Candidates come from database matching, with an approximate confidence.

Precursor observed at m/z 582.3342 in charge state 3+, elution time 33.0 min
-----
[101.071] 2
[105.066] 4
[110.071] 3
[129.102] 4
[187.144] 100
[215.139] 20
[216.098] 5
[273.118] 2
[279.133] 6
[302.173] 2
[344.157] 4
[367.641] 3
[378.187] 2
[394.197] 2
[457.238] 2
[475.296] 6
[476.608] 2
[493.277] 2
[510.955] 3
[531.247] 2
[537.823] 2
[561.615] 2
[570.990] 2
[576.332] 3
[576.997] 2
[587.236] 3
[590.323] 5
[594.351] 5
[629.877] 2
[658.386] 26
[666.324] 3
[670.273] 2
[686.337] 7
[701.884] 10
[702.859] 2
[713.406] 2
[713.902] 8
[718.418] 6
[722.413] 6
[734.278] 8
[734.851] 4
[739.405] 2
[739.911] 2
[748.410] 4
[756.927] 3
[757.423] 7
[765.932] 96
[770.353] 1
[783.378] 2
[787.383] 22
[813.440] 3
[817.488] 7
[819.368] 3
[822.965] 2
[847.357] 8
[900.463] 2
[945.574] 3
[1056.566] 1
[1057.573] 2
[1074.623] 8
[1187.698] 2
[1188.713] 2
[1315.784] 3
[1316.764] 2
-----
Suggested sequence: TISQGAIEKVKDATRK
Assignment confidence: 0.99
Runners-up: none close
Bonds covered: 11 of 15
Species: Homo sapiens
Measured neutral mass: 1743.981 Da
Residues the ladder does not order: T1-I2, A13-K16
Identified fragments: {"475.296": "y4", "590.323": "y5", "718.418": "y6", "817.488": "y7", "945.574": "y8", "1074.623": "y9", "537.823": "y9++", "1187.698": "y10", "594.351": "y10++", "629.877": "y11++", "658.386": "y12++", "722.413": "y13++", "765.932": "y14++", "510.955": "y14+++", "215.139": "b2", "302.173": "b3", "129.102": "y1-H2O", "713.406": "y13-H2O++", "713.902": "y13-NH3++", "756.927": "y14-H2O++", "757.423": "y14-NH3++", "783.378": "b8-NH3", "187.144": "a2", "576.332": "precursor-H2O+++", "216.098": "int SQ", "273.118": "int SQG", "344.157": "int SQGA", "101.071": "Imm-Q"}

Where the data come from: The sample was taken from Homo sapiens. Frag. method: HCD.